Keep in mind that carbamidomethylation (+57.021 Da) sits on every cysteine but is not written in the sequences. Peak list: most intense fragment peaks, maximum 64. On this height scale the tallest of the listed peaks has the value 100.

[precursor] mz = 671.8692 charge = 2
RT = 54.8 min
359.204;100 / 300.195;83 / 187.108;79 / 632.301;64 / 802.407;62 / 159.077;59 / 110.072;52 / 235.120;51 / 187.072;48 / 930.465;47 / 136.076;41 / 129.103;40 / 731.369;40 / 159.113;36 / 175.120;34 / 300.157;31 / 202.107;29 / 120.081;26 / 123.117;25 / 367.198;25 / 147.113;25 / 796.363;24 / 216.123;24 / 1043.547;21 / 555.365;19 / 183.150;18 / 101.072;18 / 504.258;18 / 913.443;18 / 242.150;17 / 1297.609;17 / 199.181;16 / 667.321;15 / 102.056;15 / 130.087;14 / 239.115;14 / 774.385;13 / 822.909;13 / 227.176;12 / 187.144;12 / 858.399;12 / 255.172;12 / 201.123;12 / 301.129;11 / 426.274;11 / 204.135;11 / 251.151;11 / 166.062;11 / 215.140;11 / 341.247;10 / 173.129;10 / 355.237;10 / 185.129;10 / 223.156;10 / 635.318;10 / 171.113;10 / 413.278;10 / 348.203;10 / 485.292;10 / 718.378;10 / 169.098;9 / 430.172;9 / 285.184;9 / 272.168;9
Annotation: 175.120: y1, 359.204: y3, 632.301: y6, 731.369: y7, 802.407: y8, 930.465: y9, 1043.547: y10, 187.108: b2, 300.195: b3, 413.278: b4, 913.443: y9-NH3, 169.098: b2-H2O, 159.113: a2, 355.237: internal LLQ, 426.274: internal LLQA, 101.072: immonium Q
Candidates, best first:
1. SVLLQAVGTDPSR (prob. 99%)
Elemental formula: C57H99N17O20
Taxon: Ectocarpus siliculosus
Measured neutral mass: 1341.724 Da
Stretches of unproven order: S1-V2, G8-D10, P11-S12

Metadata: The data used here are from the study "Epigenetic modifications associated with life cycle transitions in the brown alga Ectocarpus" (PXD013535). The sample derives from Ectocarpus siliculosus. Recorded for this sample: strain: Ec32; material: histones from isolated nuclei; extract: acid-extracted histones, SDS-PAGE gel band, protease digest. Proteins were digested with trypsin. Which instrument and fragmentation? Q Exactive HF-X and HCD.